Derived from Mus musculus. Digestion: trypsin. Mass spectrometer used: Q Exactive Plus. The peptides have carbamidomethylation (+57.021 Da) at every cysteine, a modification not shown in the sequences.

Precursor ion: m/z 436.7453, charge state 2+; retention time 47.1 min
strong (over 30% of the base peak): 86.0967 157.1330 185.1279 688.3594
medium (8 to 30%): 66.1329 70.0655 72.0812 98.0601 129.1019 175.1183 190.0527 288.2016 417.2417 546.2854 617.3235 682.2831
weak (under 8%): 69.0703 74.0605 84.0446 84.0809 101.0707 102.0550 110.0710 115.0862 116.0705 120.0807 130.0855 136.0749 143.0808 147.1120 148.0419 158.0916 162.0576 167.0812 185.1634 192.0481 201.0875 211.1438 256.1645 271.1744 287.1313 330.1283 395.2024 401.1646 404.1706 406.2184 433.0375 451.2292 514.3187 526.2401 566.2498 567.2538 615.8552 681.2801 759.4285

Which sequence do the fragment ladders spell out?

The precursor sits at m/z 436.7453 with charge 2+, so the neutral mass is 871.476 Da.

Start at 19.018 (water plus a proton) and follow the y series from the C-terminus:
y1 175.1183: +156.1005 = R
y2 288.2016: +113.0833 = L/I
y3 417.2417: +129.0401 = E
y4 546.2854: +129.0437 = E
y5 617.3235: +71.0381 = A
y6 688.3594: +71.0359 = A
From the last y ion to the whole peptide (MH+): 184.12 = a gap consistent with A + L/I

b series, reading in from the N-terminus, initial value a proton (1.007):
b2 185.1279: +184.1206 = a gap consistent with A + L/I
b3 256.1645: +71.0366 = A

Combined: {184.1206}AAEELR. These steps give only the mass of each gap. Each L may be isoleucine.

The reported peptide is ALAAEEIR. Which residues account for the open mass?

AL accounts for the 184.1206 gap (calc. 184.121).
Its calculated mass is 871.476 Da, and the precursor gives 871.476.

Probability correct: 99%
Fragment ions:
mz,ion
84.0446,Imm-E-H2O
86.0967,Imm-L/I
102.0550,Imm-E
115.0862,internal AA-CO
143.0808,internal AA
157.1330,a2
158.0916,y1-NH3
175.1183,y1
185.1279,b2
201.0875,internal AE
256.1645,b3
271.1744,y2-NH3
288.2016,y2
330.1283,internal AEE
401.1646,internal AAEE
417.2417,y3
546.2854,y4
617.3235,y5
688.3594,y6